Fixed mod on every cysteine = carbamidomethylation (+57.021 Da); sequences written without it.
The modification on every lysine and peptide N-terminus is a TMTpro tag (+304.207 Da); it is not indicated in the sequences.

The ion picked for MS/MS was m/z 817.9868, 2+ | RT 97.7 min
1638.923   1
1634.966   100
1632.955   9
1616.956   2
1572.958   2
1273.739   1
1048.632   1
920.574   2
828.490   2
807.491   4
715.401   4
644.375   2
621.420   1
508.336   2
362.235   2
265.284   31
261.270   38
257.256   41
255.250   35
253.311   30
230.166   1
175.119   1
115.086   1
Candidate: GPQGALGELGK (confidence 0.90)
Chemical formula: C60[13C]14H125N15[15N]4O21 | Mass error: -3.5 ppm | Share of listed intensity explained: 38% | Bonds covered: 7 of 10 | Taxon: Cricetulus griseus | Measured neutral mass: 1633.959 Da
Matched peaks: precursor 1634.966, y5 807.491, b5 715.401, y2 508.336, b6 828.490, b1 362.235, b4 644.375, y6 920.574, y10 1273.739, y8 1048.632, y3 621.420

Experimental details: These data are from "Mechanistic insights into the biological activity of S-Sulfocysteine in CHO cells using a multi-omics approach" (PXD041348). The sample derives from Cricetulus griseus. Recorded for this sample: run type: fraction series; strain: CHO-K1 GS; material: cells; extract: tryptic peptides, high pH reversed-phase fraction; fraction: fraction 3. Digestion protease: trypsin. The mass spectrometer used for acquisition was timsTOF Pro.